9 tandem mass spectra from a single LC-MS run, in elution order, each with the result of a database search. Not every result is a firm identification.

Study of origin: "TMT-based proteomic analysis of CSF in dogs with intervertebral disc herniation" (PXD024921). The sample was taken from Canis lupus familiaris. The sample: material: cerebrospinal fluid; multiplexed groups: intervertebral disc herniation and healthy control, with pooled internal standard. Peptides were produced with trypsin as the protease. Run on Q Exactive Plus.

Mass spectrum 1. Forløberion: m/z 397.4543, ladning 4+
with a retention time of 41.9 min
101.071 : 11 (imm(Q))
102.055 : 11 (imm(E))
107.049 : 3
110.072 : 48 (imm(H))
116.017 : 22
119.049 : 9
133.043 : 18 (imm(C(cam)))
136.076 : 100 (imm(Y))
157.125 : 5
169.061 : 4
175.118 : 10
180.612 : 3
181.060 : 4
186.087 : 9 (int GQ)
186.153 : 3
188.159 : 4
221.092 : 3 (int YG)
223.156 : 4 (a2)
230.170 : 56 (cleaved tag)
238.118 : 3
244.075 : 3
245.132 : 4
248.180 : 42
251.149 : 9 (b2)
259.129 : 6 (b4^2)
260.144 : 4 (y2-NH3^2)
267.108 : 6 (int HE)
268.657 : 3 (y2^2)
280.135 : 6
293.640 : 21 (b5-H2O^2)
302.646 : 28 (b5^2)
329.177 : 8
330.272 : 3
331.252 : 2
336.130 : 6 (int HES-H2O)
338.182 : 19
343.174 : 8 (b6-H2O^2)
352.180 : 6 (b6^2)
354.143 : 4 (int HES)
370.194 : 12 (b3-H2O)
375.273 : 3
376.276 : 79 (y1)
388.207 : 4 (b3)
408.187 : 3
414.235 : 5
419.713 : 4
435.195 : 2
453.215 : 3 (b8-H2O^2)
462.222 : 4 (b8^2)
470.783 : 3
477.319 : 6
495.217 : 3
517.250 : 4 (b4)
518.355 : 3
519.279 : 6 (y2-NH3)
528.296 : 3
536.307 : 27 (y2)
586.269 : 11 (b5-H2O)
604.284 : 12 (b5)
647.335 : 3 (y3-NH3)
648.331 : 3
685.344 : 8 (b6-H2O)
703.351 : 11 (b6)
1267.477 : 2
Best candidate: HLHESVYGQC[Carbamidomethyl]K[TMT6plex] (almost certain)

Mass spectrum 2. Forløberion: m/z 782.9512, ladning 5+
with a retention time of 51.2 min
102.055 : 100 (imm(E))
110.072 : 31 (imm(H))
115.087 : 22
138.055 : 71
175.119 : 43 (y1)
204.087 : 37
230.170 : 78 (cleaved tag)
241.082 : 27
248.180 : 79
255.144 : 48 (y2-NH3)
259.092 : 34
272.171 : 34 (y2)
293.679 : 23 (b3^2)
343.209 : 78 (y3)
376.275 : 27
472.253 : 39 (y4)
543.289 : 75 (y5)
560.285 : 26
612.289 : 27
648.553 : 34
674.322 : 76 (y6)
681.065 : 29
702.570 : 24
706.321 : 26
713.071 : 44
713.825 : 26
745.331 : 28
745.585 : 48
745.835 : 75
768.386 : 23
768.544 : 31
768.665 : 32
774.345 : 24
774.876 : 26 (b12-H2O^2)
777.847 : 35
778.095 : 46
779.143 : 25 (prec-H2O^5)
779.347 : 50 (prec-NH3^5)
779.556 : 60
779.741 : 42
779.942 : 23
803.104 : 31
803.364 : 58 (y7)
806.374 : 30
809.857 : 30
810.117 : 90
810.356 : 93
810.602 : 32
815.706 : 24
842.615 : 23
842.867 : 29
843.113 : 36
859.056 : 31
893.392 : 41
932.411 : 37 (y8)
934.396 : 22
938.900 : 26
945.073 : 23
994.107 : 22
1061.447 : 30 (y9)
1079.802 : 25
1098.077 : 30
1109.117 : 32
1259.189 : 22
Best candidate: [TMT6plex]-EARPPEGEGEREHSRQEEEEEEEEEMAEAPR at M+1 (highly likely)

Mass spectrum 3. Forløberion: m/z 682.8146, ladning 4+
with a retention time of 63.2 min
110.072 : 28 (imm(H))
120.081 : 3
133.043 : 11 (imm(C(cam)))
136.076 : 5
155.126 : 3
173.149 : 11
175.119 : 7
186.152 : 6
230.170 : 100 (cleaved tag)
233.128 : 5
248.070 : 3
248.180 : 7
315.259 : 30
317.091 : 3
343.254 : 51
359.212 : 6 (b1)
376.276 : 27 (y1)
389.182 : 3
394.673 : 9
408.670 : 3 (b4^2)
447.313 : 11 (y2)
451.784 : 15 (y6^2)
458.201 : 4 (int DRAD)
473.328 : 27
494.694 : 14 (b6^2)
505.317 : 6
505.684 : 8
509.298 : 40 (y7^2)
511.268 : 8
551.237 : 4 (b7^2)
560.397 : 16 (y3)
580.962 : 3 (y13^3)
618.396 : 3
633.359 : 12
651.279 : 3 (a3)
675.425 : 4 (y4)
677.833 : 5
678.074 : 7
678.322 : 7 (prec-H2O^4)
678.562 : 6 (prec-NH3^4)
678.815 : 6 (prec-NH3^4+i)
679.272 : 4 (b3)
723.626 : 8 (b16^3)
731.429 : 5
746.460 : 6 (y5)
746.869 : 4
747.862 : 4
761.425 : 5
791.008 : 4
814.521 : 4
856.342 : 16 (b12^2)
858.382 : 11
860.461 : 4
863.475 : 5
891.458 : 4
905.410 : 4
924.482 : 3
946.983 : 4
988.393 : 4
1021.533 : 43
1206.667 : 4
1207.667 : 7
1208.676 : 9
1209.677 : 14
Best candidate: [TMT6plex]-EC[Carbamidomethyl]C[Carbamidomethyl]HGDLLEC[Carbamidomethyl]ADDRADLAK[TMT6plex] with a sodium ion in place of a proton (+21.982 Da) (unlocalised) (highly likely)

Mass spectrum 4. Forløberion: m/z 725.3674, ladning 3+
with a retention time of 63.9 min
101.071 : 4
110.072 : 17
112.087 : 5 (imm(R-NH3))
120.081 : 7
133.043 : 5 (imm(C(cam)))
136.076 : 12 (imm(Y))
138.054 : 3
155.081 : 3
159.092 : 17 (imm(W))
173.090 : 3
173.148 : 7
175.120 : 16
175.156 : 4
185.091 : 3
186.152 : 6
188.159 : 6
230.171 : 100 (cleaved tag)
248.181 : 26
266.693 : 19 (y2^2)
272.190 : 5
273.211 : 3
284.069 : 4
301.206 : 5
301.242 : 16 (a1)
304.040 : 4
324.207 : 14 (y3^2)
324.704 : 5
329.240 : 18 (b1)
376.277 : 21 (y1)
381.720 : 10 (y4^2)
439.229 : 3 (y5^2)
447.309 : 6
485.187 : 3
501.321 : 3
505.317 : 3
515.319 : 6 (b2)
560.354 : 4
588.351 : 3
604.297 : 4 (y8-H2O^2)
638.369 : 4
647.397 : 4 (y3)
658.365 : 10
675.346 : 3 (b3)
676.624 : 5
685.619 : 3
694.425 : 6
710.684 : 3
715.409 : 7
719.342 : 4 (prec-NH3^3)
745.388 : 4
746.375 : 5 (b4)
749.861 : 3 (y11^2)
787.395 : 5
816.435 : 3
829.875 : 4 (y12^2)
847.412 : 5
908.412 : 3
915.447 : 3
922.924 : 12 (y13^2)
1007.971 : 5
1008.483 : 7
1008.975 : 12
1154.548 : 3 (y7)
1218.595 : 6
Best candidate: [TMT6plex]-VWC[Carbamidomethyl]ATTANYDDDRK[TMT6plex] at M+1 (almost certain)

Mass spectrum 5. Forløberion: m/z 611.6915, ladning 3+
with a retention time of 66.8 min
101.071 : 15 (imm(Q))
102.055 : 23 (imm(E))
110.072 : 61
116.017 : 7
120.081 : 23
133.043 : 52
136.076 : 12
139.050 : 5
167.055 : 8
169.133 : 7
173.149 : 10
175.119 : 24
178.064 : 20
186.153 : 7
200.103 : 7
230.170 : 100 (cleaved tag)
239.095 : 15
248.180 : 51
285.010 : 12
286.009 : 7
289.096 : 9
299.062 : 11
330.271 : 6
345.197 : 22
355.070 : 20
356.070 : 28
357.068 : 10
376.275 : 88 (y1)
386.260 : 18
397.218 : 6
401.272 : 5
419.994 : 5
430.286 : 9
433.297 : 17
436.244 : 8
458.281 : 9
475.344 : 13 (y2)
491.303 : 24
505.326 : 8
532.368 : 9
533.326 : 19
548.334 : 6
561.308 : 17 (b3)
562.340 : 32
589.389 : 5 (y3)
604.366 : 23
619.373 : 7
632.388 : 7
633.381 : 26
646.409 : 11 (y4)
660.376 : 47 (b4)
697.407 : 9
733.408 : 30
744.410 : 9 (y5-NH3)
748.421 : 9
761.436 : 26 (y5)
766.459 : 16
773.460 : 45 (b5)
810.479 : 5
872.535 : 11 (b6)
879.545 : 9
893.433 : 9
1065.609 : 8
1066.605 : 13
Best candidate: [TMT6plex]-ETTVLVAQN[Deamidated]GNVK[TMT6plex] at M+1 (highly likely)

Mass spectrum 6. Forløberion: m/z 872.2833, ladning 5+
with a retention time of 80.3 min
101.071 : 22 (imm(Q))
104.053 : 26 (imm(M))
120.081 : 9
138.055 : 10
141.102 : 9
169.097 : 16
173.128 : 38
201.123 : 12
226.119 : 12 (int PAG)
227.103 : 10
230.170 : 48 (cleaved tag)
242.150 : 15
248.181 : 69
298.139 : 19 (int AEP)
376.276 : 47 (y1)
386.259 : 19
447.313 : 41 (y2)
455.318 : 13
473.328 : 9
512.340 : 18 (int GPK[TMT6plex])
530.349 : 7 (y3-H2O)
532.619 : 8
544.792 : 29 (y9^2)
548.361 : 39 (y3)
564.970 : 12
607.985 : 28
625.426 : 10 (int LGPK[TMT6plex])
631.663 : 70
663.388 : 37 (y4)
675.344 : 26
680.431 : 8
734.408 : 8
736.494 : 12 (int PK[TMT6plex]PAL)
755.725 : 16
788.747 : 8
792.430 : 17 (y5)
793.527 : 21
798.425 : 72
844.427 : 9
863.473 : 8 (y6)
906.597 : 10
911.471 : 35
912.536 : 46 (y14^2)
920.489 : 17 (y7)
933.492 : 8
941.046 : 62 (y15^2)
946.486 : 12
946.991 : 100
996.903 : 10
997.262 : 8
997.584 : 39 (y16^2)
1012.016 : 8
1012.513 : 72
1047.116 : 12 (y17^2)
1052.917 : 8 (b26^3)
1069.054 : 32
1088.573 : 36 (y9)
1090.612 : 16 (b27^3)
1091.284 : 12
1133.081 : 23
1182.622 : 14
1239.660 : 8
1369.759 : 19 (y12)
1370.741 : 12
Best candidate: [TMT6plex]-GRAQVHVSEEGAEPEAM[Oxidation]LQVLGPK[TMT6plex]PALPAGAEDTAK[TMT6plex] (highly likely); else [TMT6plex]-GRAQVHVSEEGAEP[Oxidation]EAMLQVLGPK[TMT6plex]PALPAGAEDTAK[TMT6plex] (less likely)

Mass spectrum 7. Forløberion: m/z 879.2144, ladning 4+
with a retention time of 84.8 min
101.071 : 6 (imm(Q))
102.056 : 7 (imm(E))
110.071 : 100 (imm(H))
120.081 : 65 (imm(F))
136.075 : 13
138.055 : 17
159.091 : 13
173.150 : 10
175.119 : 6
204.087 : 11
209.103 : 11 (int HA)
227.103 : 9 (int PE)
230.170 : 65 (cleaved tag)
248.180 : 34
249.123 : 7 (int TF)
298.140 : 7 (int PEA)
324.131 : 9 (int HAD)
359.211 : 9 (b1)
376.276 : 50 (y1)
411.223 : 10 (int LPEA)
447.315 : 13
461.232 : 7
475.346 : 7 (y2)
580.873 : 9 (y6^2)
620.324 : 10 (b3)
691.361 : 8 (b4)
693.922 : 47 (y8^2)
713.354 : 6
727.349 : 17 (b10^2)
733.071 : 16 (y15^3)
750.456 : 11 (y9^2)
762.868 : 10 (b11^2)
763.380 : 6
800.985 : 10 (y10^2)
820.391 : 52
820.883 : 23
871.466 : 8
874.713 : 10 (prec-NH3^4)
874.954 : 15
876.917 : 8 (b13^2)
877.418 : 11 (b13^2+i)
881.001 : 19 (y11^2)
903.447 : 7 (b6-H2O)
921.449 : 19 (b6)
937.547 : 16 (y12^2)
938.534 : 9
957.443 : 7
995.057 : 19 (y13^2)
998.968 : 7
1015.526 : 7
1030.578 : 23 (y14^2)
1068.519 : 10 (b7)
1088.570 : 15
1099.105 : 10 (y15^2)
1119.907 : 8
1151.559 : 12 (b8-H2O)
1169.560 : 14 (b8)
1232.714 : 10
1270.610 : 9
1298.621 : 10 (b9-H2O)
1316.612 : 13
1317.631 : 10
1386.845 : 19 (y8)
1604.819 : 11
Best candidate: [TMT6plex]-EFNAETFTFHADLC[Carbamidomethyl]TLPEAEK[TMT6plex]QVK[TMT6plex] at M+1 (almost certain)

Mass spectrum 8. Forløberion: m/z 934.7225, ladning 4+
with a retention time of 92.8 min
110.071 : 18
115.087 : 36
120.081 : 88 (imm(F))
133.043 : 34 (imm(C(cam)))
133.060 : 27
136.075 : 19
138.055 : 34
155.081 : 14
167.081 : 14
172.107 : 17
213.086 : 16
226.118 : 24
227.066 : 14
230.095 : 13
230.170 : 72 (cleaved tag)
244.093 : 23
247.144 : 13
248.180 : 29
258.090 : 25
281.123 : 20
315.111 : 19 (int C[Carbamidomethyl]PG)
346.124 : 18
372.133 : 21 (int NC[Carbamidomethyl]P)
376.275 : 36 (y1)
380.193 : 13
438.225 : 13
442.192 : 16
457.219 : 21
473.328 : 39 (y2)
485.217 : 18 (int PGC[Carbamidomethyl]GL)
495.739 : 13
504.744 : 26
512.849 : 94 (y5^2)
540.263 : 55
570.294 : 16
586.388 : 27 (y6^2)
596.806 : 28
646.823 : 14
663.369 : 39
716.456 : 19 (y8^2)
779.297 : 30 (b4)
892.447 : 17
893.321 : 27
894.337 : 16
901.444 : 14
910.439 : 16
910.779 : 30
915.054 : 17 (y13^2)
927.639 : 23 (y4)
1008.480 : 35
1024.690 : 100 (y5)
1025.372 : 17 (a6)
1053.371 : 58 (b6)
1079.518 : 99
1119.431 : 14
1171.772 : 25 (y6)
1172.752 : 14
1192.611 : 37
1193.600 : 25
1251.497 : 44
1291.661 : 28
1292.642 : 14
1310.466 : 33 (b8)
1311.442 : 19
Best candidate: [TMT6plex]-C[Carbamidomethyl]NC[Carbamidomethyl]N[Deamidated]NC[Carbamidomethyl]PC[Carbamidomethyl]PGC[Carbamidomethyl]GLLGGPSVFIFPPK[TMT6plex]PK[TMT6plex] (about even); else [TMT6plex]-C[Carbamidomethyl]N[Deamidated]C[Carbamidomethyl]NNC[Carbamidomethyl]PC[Carbamidomethyl]PGC[Carbamidomethyl]GLLGGPSVFIFPPK[TMT6plex]PK[TMT6plex] (less likely)

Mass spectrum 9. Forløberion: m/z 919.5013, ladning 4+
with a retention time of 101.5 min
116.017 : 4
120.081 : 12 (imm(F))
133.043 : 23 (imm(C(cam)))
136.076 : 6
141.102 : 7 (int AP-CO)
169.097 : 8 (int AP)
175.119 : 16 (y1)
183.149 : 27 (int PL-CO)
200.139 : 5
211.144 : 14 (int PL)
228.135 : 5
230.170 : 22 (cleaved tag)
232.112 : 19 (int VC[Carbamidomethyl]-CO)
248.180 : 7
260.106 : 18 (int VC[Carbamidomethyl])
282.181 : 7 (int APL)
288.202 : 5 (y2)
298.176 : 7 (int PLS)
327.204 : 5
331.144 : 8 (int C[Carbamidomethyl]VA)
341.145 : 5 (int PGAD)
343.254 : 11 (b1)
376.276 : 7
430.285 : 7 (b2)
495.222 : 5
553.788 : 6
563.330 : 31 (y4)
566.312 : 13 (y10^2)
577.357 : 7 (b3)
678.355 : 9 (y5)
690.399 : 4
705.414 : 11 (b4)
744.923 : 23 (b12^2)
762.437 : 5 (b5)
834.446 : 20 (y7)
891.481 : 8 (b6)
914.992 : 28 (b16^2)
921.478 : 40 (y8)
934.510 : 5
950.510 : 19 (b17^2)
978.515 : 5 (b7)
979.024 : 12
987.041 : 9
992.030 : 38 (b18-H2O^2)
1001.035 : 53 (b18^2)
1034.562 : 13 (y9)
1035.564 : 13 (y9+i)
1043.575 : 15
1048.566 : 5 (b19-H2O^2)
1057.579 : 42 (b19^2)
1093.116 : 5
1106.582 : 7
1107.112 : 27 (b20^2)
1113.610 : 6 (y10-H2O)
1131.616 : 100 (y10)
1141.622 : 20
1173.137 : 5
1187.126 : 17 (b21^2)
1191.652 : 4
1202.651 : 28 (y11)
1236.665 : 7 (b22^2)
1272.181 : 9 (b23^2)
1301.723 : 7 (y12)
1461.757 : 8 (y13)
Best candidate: [TMT6plex]-LSFQGESAGLLRPGADATLVC[Carbamidomethyl]VAPLSGVDFQLR at M+1 (highly likely)